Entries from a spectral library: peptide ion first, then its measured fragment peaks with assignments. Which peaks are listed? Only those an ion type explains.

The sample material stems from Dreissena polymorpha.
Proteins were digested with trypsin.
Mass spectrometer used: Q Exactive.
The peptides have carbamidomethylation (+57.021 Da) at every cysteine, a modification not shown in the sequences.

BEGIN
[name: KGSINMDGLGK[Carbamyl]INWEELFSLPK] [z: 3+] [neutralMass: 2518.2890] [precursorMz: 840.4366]
Product m/z	RelativeIntensity	Annotation
186.124	13	b2
200.139	42	IN-CO internal
215.139	7	EL-CO internal
226.155	20	y2-H2O
228.135	33	IN internal
229.129	8	GK[Carbamyl] internal
243.134	9	EL internal
244.166	100	y2
273.134	14	NW-CO internal
301.129	11	NW internal
343.161	9	DGLG internal
357.250	19	y3
386.241	8	b4
444.282	25	y4
445.170	8	WEE internal
483.251	8	b5-NH3
500.282	7	b5
559.216	12	NWEE internal
591.350	22	y5
631.320	10	b6
704.437	20	y6
746.351	24	b7
803.371	22	b8
833.482	28	y7
916.457	39	b9
944.507	9	y8-H2O
955.472	8	b10-H2O
962.521	44	y8
973.479	46	b10
1127.554	40	b11-NH3
1144.573	17	b11
1148.598	29	y9
1240.634	14	b12-NH3
1245.610	12	y10-NH3
1257.662	10	b12
1262.644	33	y10
1354.675	9	b13-NH3
1375.726	11	y11
END
Match confidence: fairly confident

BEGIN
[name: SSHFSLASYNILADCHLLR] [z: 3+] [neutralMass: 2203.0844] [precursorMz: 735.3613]
Product m/z	RelativeIntensity	Annotation
157.133	9	LA-CO internal
173.128	7	SL-CO internal
175.119	25	y1
185.128	15	LA internal
201.123	9	SL internal
278.113	12	YN internal
288.201	11	y2
294.119	11	b3-H2O
312.129	25	b3
401.285	9	y3
431.202	7	a4
442.722	8	y7++
459.198	13	b4
499.268	10	y8++
528.219	7	b5-H2O
538.344	9	y4
546.225	12	b5
641.302	12	b6-H2O
659.315	11	b6
698.376	47	y5
712.337	6	b7-H2O
730.349	22	b7
799.375	23	b8-H2O
813.402	36	y6
817.378	18	b8
884.440	100	y7
962.436	14	b9-H2O
997.524	88	y8
1094.488	40	b10
1110.608	18	y9
1207.571	10	b11
1224.642	15	y10
END
Match confidence: fairly confident